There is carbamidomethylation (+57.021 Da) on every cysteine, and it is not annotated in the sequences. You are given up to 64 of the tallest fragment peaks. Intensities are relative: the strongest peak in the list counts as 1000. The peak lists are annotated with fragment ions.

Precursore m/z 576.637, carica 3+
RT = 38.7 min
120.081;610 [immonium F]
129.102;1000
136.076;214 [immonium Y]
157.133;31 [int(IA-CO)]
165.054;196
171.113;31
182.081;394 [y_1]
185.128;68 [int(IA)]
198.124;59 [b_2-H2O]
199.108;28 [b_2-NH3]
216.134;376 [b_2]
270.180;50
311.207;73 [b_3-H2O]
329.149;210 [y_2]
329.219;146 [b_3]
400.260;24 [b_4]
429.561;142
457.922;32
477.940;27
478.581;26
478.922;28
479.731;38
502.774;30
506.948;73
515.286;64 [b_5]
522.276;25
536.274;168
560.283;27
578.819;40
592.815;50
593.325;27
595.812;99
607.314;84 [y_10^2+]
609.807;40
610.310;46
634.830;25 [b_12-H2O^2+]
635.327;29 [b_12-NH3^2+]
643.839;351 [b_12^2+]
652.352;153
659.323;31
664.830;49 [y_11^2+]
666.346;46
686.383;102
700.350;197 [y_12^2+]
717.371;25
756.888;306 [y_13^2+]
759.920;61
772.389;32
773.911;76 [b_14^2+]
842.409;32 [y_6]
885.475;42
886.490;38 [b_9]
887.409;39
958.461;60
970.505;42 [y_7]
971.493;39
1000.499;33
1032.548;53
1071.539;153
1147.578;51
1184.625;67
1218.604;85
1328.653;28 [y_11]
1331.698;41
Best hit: SKIADGSVKREDIFY
Confidence: firm
Modifications: none
Elemental formula: C77H122N20O25
Calculated monoisotopic mass: 1726.8890 Da
Bonds covered: 9 of 14
Observed mass: 1726.889 Da

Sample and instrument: The material is from Homo sapiens. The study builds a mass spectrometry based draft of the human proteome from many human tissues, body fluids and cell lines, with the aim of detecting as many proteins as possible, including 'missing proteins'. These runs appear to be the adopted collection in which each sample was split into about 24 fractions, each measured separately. Peptides were fragmented with HCD.